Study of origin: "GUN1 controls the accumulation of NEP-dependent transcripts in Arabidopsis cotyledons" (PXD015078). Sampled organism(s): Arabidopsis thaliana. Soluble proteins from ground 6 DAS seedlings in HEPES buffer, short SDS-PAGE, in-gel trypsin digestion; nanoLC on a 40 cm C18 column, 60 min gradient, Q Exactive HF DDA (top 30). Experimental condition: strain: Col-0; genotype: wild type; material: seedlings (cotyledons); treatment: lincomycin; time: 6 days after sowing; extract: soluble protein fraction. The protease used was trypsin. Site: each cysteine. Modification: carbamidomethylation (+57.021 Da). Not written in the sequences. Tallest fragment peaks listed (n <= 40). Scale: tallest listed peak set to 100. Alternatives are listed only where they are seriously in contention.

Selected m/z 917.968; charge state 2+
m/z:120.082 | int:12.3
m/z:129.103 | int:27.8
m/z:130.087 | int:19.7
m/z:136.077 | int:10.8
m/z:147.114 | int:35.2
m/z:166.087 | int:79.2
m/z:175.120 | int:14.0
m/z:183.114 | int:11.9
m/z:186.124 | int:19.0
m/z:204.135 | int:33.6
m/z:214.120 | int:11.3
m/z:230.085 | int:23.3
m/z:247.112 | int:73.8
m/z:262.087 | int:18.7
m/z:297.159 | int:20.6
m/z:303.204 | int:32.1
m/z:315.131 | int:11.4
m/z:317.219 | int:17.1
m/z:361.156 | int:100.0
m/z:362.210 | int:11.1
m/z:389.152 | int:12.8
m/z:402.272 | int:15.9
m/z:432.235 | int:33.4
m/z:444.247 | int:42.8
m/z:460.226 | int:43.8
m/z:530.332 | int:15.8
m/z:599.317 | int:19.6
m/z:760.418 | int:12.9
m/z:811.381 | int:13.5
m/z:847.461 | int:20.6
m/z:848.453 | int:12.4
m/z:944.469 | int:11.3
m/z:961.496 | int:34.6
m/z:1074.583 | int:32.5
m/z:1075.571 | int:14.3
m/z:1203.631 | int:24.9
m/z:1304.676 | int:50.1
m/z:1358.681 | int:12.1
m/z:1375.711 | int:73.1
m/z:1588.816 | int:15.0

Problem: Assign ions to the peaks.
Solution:
| m/z | ion |
|---|---|
| 147.114 | y1 +K |
| 204.135 | y2 +G |
| 303.204 | y3 +V |
| 402.272 | y4 +V |
| 530.332 | y5 +Q |
| 760.418 | y7 +TE |
| 847.461 | y8 +S |
| 961.496 | y9 +N |
| 1074.583 | y10 +I |
| 1203.631 | y11 +E |
| 1304.676 | y12 +T |
| 1375.711 | y13 +A |
| 1588.816 | y15 +NV |
| 247.112 | b2 +VM[Oxidation] |
| 361.156 | b3 +N |
| 460.226 | b4 +V |
| 129.103 | y1-18 |
| 130.087 | y1-17 |
| 186.124 | y2-18 |
| 944.469 | y9-17 |
| 1358.681 | y13-17 |
| 183.114 | b2-64 |
| 297.159 | b3-64 |
| 214.120 | int NV |
| 262.087 | int M[Oxidation]N |

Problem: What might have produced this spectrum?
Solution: VM[Oxidation]NVATEINSTEQVVGK - 99%

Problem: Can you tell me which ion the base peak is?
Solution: What appears at m/z 361.156 is b3, namely the first 3 residues (VMN), charge 1+.